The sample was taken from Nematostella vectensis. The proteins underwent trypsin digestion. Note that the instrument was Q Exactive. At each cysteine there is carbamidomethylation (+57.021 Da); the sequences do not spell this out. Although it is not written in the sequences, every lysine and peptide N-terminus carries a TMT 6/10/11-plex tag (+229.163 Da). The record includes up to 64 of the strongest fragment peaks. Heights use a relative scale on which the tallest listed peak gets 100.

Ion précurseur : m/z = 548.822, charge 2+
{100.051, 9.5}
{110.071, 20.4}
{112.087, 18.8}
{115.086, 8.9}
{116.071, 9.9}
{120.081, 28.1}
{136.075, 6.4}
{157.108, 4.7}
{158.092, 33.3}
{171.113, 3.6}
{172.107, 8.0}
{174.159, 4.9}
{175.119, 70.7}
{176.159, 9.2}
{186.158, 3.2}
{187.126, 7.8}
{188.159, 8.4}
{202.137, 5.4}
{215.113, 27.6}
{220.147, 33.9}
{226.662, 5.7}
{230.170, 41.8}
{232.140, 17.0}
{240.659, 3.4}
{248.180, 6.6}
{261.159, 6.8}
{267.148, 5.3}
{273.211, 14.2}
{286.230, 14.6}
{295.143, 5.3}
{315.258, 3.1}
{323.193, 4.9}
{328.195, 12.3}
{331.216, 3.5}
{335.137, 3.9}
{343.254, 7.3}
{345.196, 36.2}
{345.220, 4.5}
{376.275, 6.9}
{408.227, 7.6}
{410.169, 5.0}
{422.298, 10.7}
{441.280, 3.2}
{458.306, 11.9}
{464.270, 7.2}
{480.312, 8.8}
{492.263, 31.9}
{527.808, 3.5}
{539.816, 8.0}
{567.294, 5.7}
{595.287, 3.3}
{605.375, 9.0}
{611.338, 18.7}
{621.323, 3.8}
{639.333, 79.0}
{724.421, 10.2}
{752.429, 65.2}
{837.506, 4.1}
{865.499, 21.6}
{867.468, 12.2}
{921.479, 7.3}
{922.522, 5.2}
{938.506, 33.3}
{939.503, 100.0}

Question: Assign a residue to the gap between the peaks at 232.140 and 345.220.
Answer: Observed difference: 113.080. Matching residue: leucine or isoleucine (L/I). Residue mass: 113.084.

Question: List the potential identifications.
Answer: DFFLLGR (confidence 99%)

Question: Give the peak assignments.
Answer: imm. R-NH3 at 112.087, imm. F at 120.081, y1-H2O at 157.108, y1-NH3 at 158.092, int(LG) at 171.113, y1 at 175.119, y2-NH3 at 215.113, whole tag at 230.170, y2 at 232.140, int(FL) at 261.159, int(FF-CO) at 267.148, int(FF) at 295.143, y3-NH3 at 328.195, b1 at 345.196, y3 at 345.220, int(FFL) at 408.227, y4-NH3 at 441.280, y4 at 458.306, a2 at 464.270, b2 at 492.263, prec-H2O²⁺ at 539.816, y5 at 605.375, a3 at 611.338, b3-H2O at 621.323, b3 at 639.333, a5 at 837.506, b5 at 865.499, b6 at 922.522

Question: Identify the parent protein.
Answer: Gamma-tubulin complex component (NEMVEDRAFT_v1g211860, A7SGC2), residues 358 to 364.

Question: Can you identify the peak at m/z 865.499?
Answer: The peak at m/z 865.499 is assigned to b5, which represents the first 5 residues (DFFLL), charge 1+.